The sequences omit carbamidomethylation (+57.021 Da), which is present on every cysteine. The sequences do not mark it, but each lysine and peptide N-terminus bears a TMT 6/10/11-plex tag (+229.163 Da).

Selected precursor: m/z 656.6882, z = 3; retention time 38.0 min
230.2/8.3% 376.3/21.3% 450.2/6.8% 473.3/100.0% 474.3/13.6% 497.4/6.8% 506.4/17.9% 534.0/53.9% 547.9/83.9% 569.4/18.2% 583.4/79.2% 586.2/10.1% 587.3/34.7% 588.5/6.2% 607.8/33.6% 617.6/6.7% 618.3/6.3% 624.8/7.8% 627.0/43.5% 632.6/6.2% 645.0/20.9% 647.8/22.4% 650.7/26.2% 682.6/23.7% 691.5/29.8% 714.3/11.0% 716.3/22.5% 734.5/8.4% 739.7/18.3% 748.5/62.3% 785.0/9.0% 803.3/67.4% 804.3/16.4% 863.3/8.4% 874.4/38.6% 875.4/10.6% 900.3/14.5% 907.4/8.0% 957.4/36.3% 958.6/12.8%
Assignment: AVWAGWGHASENPK
Estimated confidence: firm
Modifications: only the fixed ones; Matched intensity: 77%; Peptide ends: one end was not made by the enzyme
Annotation:
* 376.3 = y1
* 473.3 = y2
* 474.3 = y2 13C
* 497.4 = y7-H2O++
* 506.4 = y7++
* 547.9 = b8++
* 569.4 = y3-H2O
* 583.4 = b9++
* 586.2 = b3
* 587.3 = y3
* 588.5 = y3 13C
* 617.6 = b10-H2O++
* 627.0 = b10++
* 650.7 = parent-H2O+++
* 691.5 = b11++
* 714.3 = b5
* 716.3 = y4
* 748.5 = b12++
* 785.0 = y12++
* 803.3 = y5
* 804.3 = y5 13C
* 874.4 = y6
* 875.4 = y6 13C
* 900.3 = b6
* 957.4 = b7
* 958.6 = b7 13C

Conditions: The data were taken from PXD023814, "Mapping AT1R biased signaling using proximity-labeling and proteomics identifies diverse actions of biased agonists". Derived from Homo sapiens. Sample details: material: cells (streptavidin-enriched proximity-labeled proteins); genotype: doxycycline-inducible AT1R-APEX overexpression; extract: biotin-streptavidin enrichment; method: TMT multiplexed labeling, Orbitrap. For digestion, trypsin was used. Fragmented by CID. The fragment scans are low resolution (about ±0.5 m/z).